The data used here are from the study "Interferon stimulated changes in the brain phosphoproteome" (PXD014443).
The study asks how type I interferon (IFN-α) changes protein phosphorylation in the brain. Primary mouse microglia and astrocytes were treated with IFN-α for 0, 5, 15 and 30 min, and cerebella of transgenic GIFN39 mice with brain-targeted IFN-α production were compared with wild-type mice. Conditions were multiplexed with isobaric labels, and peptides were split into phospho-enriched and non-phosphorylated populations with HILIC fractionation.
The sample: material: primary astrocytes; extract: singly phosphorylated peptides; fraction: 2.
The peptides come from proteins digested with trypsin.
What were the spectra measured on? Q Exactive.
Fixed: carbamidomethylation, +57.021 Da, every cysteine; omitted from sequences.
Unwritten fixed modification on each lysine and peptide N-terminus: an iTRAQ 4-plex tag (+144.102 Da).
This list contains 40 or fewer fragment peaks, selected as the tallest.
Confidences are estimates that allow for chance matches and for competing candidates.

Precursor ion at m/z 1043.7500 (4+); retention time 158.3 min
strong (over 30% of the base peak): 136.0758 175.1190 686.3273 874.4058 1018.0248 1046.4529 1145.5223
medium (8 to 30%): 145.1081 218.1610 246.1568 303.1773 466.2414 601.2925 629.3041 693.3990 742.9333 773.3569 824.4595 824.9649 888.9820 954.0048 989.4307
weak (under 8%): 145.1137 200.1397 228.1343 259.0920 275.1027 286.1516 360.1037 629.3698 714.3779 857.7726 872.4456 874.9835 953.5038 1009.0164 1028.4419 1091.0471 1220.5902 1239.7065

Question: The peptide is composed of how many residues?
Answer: The peptide is 34 residues long.

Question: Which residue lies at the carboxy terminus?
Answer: The residue is arginine (R).

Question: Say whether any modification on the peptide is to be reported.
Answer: None.

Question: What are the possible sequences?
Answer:
  TPEELSAIKQVYEEEYGSNLEDDVVGDTSGYYQR (very high)

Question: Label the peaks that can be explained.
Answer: 175.1190 (y1); 303.1773 (y2); 466.2414 (y3); 629.3041 (y4); 686.3273 (y5); 773.3569 (y6); 874.4058 (y7); 989.4307 (y8); 1046.4529 (y9); 1145.5223 (y10); 246.1568 (b1); 601.2925 (b4); 714.3779 (b5); 872.4456 (b7); 629.3698 (b9(2+)); 693.3990 (b10(2+)); 742.9333 (b11(2+)); 824.4595 (b12(2+)); 888.9820 (b13(2+)); 953.5038 (b14(2+)); 1018.0248 (b15(2+)); 286.1516 (y2-NH3); 1028.4419 (y9-H2O); 1239.7065 (b9-H2O); 1009.0164 (b15-H2O(2+)); 1091.0471 (b16-NH3(2+)); 218.1610 (a1); 200.1397 (internal QV-CO); 228.1343 (internal QV); 259.0920 (internal EE); 360.1037 (internal EDD); 136.0758 (immonium Y); 145.1081 (intact tag); 824.9649 (b12(2+) M+1)

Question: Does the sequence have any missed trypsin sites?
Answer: Count: 1. Location: after K9.